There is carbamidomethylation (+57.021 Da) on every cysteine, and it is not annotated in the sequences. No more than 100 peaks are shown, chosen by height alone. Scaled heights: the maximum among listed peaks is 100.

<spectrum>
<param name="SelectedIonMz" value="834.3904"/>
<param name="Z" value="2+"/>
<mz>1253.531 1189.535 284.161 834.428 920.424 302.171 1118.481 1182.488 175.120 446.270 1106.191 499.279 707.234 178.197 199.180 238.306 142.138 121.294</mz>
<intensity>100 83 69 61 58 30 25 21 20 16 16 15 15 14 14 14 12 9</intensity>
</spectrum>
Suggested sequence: TSLIADM[Oxidation]GCGEAALSR - high
Mods: oxidation on M7; Formula: C66H114N20O26S2; Error: +0.5 ppm; Matched intensity: 67%; Cleavages seen: 6 of 15; Measured neutral mass: 1666.766 Da; Residues the ladder does not order: T1-L3, D6-M7, G8-A12, A13-S15
Matched peaks:
m/z 175.120: y1
m/z 284.161: b3-H2O
m/z 302.171: b3
m/z 446.270: y4
m/z 920.424: y9
m/z 1182.488: y11
m/z 1189.535: y12-CH4SO
m/z 1253.531: y12

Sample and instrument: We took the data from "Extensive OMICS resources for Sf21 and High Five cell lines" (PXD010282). Organisms in this study: Spodoptera frugiperda and Trichoplusia ni. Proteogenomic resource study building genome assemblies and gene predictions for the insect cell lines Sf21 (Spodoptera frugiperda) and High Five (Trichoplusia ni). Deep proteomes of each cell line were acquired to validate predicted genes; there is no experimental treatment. The peptides result from digestion with trypsin. Note that fragments of known charge are reported as if singly charged.